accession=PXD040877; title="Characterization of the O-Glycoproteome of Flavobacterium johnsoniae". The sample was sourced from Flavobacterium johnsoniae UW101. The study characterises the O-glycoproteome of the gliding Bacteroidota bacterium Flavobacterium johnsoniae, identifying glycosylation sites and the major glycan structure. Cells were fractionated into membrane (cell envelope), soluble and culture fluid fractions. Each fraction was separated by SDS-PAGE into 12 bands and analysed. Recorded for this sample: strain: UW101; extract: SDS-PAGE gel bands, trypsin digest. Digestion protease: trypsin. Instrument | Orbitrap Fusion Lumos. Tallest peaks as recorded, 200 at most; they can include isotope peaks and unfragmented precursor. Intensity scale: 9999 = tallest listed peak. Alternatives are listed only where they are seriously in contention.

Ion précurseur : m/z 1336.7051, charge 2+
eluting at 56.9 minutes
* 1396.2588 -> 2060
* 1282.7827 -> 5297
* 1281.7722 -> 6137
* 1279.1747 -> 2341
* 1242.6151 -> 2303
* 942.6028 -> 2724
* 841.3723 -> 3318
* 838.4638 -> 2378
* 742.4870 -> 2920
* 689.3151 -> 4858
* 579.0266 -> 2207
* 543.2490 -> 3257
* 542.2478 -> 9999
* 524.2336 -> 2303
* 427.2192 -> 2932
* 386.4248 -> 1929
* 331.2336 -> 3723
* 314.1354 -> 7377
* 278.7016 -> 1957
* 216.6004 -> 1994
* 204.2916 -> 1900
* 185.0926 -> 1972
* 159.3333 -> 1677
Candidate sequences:
1) (+26.02)-TGEIDFTSLSEGQPLESIGQLIIAK	0.40
Fragment matches: 331.2336 is y3 | 742.4870 is y7 | 942.6028 is y9 | 1281.7722 is y12 | 185.0926 is b2 | 314.1354 is b3 | 427.2192 is b4 | 542.2478 is b5 | 689.3151 is b6 | 524.2336 is b5-H2O | 543.2490 is b5 13C | 1282.7827 is y12 13C